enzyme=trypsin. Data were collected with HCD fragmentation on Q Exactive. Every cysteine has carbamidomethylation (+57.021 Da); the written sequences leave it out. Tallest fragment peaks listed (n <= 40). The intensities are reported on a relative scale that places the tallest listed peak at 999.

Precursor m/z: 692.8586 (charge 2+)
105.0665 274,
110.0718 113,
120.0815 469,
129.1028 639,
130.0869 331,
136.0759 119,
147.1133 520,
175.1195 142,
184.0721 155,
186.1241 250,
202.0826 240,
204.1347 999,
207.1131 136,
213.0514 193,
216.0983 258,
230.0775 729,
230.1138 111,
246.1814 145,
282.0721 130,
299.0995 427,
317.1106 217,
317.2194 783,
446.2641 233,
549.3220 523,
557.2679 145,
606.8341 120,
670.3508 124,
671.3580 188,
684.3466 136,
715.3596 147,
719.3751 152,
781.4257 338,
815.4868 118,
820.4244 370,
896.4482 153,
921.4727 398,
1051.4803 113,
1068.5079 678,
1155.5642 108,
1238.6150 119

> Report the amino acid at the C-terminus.
K (lysine).

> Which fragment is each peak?
y1-H2O (129.10), y1-NH3 (130.09), y1 (147.11), y2-H2O (186.12), y2 (204.13), y3 (317.22), y10^2 (549.32), b4 (557.27), y11^2 (606.83), b5 (670.35), p-NH3^2 (684.35), y7 (715.36), b7 (896.45), b9-NH3 (1051.48), b9 (1068.51), b11 (1238.62)

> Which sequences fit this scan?
(+43.01)-EDLRLPEGDLGK
How sure: 0.85
Other candidates: -

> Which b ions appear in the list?
b4, b5, b7, b9 and b11.

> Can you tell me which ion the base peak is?
The signal at m/z 204.1347 corresponds to y2, namely the last 2 residues (GK), charge 1+.

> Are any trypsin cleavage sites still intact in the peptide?
Yes: after R4 (1 in all).

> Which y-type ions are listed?
y1, y2, y3, y7, y10 and y11.